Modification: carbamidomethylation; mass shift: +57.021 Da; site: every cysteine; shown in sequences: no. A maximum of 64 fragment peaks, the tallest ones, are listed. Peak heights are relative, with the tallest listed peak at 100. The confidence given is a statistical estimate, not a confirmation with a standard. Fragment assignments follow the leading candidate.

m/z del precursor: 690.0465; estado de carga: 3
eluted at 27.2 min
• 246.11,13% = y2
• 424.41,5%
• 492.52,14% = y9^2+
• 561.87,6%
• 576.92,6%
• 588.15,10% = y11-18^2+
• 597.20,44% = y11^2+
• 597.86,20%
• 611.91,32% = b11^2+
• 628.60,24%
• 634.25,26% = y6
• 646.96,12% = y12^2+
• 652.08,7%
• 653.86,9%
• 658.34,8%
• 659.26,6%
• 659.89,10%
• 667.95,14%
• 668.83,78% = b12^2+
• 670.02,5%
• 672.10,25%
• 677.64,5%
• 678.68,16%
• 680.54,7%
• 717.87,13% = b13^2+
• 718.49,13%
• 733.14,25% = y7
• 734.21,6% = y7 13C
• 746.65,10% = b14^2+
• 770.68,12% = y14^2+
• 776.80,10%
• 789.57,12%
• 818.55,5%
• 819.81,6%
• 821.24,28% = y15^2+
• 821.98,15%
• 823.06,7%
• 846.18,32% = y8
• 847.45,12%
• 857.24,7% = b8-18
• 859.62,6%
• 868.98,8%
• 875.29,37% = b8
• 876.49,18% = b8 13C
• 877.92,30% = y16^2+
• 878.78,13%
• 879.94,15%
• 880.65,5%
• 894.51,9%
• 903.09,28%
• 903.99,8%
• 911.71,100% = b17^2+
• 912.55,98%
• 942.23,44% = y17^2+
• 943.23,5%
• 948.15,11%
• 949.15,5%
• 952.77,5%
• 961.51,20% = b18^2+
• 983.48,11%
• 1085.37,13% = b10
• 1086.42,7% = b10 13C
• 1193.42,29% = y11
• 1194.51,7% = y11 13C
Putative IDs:
* GQKLTM[Oxidation]TVPIHLVGSEDVK (confidence 99%)
Formula: C90H154N24O29S
Error: +6.9 ppm
Bonds covered: 13 of 18
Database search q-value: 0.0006
Organism: Trichococcus patagoniensis

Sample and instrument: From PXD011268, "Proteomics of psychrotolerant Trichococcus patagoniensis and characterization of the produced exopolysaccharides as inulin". The sample was obtained from Trichococcus patagoniensis. Experimental condition: strain: DSM 18806T; material: cells; treatment: growth at 0 °C; extract: French press lysate, in-gel tryptic digest; fraction: gel slice c. The enzyme used for digestion was trypsin. The instrument was LTQ Orbitrap, and the fragmentation method was CID. Expect fragment mass errors of up to 0.5 m/z.